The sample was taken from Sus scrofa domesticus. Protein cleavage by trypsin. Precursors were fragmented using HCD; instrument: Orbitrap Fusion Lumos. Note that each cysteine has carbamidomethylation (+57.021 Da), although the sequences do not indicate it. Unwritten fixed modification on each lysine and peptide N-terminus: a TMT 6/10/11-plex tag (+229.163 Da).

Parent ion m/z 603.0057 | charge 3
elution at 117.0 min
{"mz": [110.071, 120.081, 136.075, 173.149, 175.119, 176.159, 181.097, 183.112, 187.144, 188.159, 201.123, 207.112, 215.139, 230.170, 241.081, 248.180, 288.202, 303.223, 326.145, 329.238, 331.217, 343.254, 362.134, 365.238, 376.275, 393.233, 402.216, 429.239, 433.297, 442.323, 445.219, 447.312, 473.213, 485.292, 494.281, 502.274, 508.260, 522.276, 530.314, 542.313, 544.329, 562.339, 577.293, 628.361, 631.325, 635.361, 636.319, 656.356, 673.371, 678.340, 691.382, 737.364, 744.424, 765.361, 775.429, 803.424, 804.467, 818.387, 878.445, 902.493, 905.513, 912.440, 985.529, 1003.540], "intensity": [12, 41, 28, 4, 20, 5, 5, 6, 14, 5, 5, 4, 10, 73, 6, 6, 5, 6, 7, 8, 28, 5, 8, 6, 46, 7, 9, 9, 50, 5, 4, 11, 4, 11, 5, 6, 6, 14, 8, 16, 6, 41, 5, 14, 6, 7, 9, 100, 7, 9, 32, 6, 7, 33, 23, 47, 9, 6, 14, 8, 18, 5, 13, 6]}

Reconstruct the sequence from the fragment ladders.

Precursor m/z = 603.0057, charge = 3+, neutral mass = 1805.995 Da.

y ladder, starting at 19.018 for water plus a proton, read from the C-terminus:
y1 376.275: +357.257 = K(+229.16)
y2 433.297: +57.022 = G
y3 562.339: +129.042 = E
y4 691.382: +129.043 = E
y5 804.467: +113.085 = L/I
y6 905.513: +101.046 = T
Remainder from the last y ion to MH+: 901.49 = an open gap

b ladder, read from the N-terminal end, beginning with a proton (1.007):
b1 331.217: +330.210 = T with the terminal +229.16
b3 485.292: +154.075 = a gap that fits G + P (order open)
b4 542.313: +57.021 = G
b5 656.356: +114.043 = N
b6 803.424: +147.068 = F
b7 902.493: +99.069 = V
b8 1003.540: +101.047 = T

Putting the steps together: T<gap 154.075>GNFVTLEEGK. This is not a full sequence. L is written for L/I.

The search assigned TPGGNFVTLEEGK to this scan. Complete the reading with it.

154.075 Da is PG, whose residues add up to 154.074.
Calculated mass 1805.993 Da; observed 1805.995 Da.

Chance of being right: 99%
Peak labels: y1 376.275; y2 433.297; y3 562.339; y4 691.382; y5 804.467; y6 905.513; b1 331.217; b3 485.292; b4 542.313; b5 656.356; b6 803.424; b7 902.493; b8 1003.540; y3-H2O 544.329; y4-H2O 673.371; y7-NH3(2+) 494.281; b8-H2O 985.529; a1 303.223; a5 628.361; a6 775.429; internal-VT-H2O 183.112; internal-TL-CO 187.144; internal-VT 201.123; internal-TL 215.139; internal-PGGN 326.145; internal-PGGNF 473.213; Imm-F 120.081; cleaved tag 230.170